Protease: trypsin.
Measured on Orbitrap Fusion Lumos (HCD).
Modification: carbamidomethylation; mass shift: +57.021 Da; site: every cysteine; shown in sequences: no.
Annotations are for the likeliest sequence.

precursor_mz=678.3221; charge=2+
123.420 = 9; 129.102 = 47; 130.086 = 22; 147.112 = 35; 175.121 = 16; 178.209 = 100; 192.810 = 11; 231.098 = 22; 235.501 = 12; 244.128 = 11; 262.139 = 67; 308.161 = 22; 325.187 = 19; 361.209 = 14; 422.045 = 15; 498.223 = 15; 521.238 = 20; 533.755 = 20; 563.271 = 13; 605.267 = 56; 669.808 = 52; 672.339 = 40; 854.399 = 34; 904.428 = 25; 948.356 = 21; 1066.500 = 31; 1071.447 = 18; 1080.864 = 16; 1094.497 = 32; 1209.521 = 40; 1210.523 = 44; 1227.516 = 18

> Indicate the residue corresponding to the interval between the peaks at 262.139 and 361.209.
Spacing 99.070 -> valine (V), residue mass 99.068.

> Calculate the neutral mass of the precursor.
Neutral mass: 1354.630 Da; formula: (m/z − 1.00728) × 2.

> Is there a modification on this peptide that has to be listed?
The answer is no.

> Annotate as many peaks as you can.
y1 (147.112), y2 (262.139), y3 (361.209), y4 (521.238), y8 (1071.447), y9 (1227.516), b7^2 (498.223), b8 (1094.497), b9 (1209.521), b9^2 (605.267), y1-H2O (129.102), y1-NH3 (130.086), y2-H2O (244.128), y9-NH3 (1210.523), a8 (1066.500), precursor-NH3^2 (669.808)

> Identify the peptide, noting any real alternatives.
KRGFCWCVDK
How sure: almost certain

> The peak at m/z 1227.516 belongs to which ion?
Ion y9 is the peak at m/z 1227.516: the last 9 residues (RGFCWCVDK), charge 1+.

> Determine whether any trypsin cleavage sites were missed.
Missed cleavage count: 2; located after K1 and R2.